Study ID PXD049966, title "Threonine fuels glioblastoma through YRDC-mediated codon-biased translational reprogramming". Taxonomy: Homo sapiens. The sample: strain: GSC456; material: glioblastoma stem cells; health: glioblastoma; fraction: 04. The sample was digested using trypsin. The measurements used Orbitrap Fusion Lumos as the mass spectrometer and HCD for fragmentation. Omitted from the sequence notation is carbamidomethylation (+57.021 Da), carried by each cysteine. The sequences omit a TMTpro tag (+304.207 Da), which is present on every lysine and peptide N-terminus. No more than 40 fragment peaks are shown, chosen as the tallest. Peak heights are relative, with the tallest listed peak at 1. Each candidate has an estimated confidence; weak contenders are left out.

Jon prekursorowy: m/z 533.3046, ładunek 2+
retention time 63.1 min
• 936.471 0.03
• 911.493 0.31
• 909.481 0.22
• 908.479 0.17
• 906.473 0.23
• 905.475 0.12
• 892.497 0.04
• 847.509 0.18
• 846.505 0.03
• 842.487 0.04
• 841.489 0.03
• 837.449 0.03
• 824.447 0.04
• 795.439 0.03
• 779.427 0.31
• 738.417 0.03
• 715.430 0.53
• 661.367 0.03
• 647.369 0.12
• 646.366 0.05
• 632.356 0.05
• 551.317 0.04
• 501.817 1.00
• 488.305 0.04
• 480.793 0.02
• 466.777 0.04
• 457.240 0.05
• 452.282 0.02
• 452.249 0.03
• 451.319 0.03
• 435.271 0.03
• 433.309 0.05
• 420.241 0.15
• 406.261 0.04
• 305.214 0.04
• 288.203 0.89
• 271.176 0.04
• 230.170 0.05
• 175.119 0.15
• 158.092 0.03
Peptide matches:
1. DFGLGPR (prob. 0.45)
Precursor neutral mass: 1064.595 Da
Fragment ions: 175.119 (y1+) | 420.241 (b1+) | 646.366 (y6+) | 305.214 (intact tag) | 158.092 (y1-NH3+)